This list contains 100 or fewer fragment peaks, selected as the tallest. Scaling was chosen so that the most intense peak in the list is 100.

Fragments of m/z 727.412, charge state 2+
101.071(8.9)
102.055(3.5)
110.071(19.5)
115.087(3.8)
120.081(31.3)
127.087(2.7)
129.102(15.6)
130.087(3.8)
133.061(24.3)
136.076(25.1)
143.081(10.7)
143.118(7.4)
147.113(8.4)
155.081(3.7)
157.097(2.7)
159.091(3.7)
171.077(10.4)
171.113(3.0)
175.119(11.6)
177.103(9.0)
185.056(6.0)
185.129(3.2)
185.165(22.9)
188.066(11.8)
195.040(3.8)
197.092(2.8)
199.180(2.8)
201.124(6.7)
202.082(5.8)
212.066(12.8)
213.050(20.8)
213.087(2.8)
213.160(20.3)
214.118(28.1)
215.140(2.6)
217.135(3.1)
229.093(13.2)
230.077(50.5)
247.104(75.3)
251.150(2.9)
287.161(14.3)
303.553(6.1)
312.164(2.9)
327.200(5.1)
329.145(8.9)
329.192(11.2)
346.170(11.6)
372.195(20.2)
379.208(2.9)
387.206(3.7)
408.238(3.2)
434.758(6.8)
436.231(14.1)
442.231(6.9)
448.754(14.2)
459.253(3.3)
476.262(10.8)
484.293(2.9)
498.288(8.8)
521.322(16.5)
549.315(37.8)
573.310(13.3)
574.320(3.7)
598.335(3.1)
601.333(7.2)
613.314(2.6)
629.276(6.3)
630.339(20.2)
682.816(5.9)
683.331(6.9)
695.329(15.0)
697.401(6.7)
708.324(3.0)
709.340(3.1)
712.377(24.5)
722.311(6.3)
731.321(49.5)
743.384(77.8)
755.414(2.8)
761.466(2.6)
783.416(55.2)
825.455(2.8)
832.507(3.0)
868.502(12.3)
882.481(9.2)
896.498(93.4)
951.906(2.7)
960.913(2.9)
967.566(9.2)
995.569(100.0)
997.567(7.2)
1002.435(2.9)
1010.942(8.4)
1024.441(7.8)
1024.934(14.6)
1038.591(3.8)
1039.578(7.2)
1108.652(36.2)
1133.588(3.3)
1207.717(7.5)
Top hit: GLQHLYALVLVNN - almost certain, 99%
Mods: none
Elemental formula: C67H108N18O18
Theoretical neutral mass: 1452.8089 Da
Explained intensity: 57%
Order not fixed by the main ion series: G1-L2, Q3-H4
Annotation: 101.071 [Q immonium]; 110.071 [H immonium]; 133.061 [y1]; 136.076 [Y immonium]; 143.118 [a2]; 171.113 [b2]; 185.129 [int AL]; 185.165 [int LV-CO]; 213.160 [int LV]; 214.118 [int VN]; 229.093 [y2-H2O]; 230.077 [y2-NH3]; 247.104 [y2]; 251.150 [int HL]; 327.200 [int LVN]; 329.145 [y3-NH3]; 346.170 [y3]; 379.208 [int LQH]; 408.238 [a4]; 436.231 [b4]; 442.231 [y4-NH3]; 448.754 [b8²⁺]; 459.253 [y4]; 498.288 [b9²⁺]; 521.322 [a5]; 549.315 [b5]; 712.377 [b6]; 783.416 [b7]; 868.502 [a8]; 896.498 [b8]; 967.566 [a9]; 995.569 [b9]; 1108.652 [b10]; 1207.717 [b11]

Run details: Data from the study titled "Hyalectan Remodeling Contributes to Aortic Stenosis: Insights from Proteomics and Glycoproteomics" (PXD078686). Sample organism: Homo sapiens. Human aortic valve leaflets from heart transplant donors (controls) and from patients with calcific aortic valve disease, the latter split into noncalcified and calcified regions, were profiled by extracellular matrix proteomics to study hyalectan remodelling. This dataset holds the guanidine hydrochloride (core matrisome) extracts. The sample: material: aortic valve leaflet; extract: 4 M guanidine hydrochloride extract (core matrisome), deglycosylated. Peptides were produced with trypsin as the protease. Spectra from Q Exactive HF, fragmentation method HCD.